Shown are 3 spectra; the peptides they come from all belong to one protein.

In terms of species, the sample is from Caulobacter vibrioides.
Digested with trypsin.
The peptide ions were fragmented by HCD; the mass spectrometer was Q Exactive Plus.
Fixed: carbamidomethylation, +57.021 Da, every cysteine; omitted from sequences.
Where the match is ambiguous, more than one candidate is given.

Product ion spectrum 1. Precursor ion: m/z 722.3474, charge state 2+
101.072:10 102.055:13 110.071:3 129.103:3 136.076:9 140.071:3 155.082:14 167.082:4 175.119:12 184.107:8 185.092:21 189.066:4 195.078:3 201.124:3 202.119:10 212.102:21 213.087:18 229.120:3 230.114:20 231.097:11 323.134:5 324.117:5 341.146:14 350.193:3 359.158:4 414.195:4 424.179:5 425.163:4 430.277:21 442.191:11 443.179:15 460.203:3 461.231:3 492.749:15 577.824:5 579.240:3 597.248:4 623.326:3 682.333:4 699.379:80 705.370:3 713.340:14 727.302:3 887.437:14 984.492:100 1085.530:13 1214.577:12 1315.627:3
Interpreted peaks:
175.119	y1
430.277	y4
699.379	y7
350.193	y7++
887.437	y9
984.492	y10
492.749	y10++
1085.530	y11
1214.577	y12
1315.627	y13
230.114	b2
359.158	b3
460.203	b4
212.102	b2-H2O
213.087	b2-NH3
341.146	b3-H2O
442.191	b4-H2O
443.179	b4-NH3
597.248	b6-NH3
727.302	b7-H2O
101.072	a1
202.119	a2
713.340	prec-H2O++
155.082	internal-PG
201.124	internal-DI-CO
229.120	internal-DI
231.097	internal-TE
102.055	E immonium
Top candidate: QTETPGMPGDIAAR, confident

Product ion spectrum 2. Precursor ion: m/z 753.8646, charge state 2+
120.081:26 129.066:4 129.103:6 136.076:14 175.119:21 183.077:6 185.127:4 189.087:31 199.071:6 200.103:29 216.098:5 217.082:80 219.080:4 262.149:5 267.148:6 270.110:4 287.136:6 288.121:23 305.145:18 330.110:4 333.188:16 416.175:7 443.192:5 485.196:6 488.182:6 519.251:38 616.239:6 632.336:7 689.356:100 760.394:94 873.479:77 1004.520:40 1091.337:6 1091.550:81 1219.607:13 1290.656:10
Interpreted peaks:
175.119	y1
262.149	y2
333.188	y3
519.251	y5
632.336	y6
689.356	y7
760.394	y8
873.479	y9
1004.520	y10
1091.550	y11
1219.607	y12
1290.656	y13
217.082	b2
288.121	b3
416.175	b4
199.071	b2-H2O
270.110	b3-H2O
485.196	b5-H2O
616.239	b6-H2O
189.087	a2
129.066	internal-AG
185.127	internal-LA
200.103	internal-AQ
216.098	internal-QS
219.080	internal-SM
287.136	internal-AQS
Top candidate: SEAQSMLAGLGEASR, confident

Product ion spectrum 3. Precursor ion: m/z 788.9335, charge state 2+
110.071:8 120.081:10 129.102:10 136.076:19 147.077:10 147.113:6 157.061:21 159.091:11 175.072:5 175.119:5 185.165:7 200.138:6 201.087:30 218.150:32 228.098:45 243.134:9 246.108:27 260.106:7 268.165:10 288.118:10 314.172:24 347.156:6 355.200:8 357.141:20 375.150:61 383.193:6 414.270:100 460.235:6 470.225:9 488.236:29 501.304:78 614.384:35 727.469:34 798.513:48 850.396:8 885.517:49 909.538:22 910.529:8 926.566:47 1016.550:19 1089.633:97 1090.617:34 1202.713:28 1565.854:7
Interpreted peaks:
147.113	y1
218.150	y2
414.270	y4
501.304	y5
614.384	y6
727.469	y7
798.513	y8
926.566	y9
1089.633	y10
1202.713	y11
175.072	b2
246.108	b3
375.150	b4
488.236	b5
850.396	b8
129.102	y1-H2O
200.138	y2-H2O
909.538	y9-NH3
157.061	b2-H2O
228.098	b3-H2O
357.141	b4-H2O
470.225	b5-H2O
147.077	a2
347.156	a4
201.087	internal-AE
243.134	internal-EL
268.165	internal-PVA
288.118	internal-SAE
314.172	internal-AEL
355.200	internal-SPVA
136.076	Y immonium
Top candidate: SSAELYQALLSPVAK, confident

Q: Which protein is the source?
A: Tetratricopeptide repeat family protein (CCNA_00637, A0A0H3C7F7).

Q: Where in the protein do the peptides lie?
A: SEAQSMLAGLGEASR (329-343), QTETPGMPGDIAAR (467-480), SSAELYQALLSPVAK (671-685).

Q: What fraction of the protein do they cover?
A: 44 of the 1004 residues, or 4%.